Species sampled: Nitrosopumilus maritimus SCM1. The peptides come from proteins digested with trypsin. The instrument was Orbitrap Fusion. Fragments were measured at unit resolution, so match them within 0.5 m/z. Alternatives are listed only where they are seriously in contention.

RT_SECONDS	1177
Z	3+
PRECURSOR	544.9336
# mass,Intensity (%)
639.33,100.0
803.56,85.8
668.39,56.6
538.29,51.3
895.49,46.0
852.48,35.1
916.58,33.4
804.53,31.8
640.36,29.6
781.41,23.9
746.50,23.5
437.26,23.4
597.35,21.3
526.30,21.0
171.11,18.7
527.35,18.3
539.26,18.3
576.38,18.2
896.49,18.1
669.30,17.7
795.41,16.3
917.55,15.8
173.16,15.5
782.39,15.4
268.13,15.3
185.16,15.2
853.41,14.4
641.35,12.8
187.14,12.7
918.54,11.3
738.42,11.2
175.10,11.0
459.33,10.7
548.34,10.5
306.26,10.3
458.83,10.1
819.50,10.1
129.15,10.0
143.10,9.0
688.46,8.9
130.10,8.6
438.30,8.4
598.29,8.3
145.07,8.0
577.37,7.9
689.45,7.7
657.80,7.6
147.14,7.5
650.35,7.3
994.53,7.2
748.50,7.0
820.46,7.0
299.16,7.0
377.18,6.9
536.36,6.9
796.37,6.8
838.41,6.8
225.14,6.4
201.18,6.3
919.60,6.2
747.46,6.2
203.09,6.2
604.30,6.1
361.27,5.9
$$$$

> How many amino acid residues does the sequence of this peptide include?
Its length is 16 residues.

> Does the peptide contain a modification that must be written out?
None.

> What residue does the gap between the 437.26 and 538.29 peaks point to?
Observed 101.03, residue mass 101.05, matched to threonine (T).

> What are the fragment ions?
{"y1": 175.10, "y2": 306.26, "y3": 437.26, "y4": 538.29, "y5": 639.33, "y6": 738.42, "y7": 795.41, "y8": 852.48, "b5": 526.30, "b6": 597.35, "b6(2+)": 299.16, "b7": 668.39, "b8": 781.41, "b9": 838.41, "b10": 895.49, "b11": 994.53, "b12(2+)": 548.34, "b7-H2O": 650.35, "a2": 203.09, "y3 13C": 438.30, "y4 13C": 539.26, "b6 13C": 598.29, "b7 13C": 669.30, "b8 13C": 782.39, "y7 13C": 796.37, "y8 13C": 853.41, "b10 13C": 896.49}

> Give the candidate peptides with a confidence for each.
TESHAAAIGGVTTMMR (prob. 99%)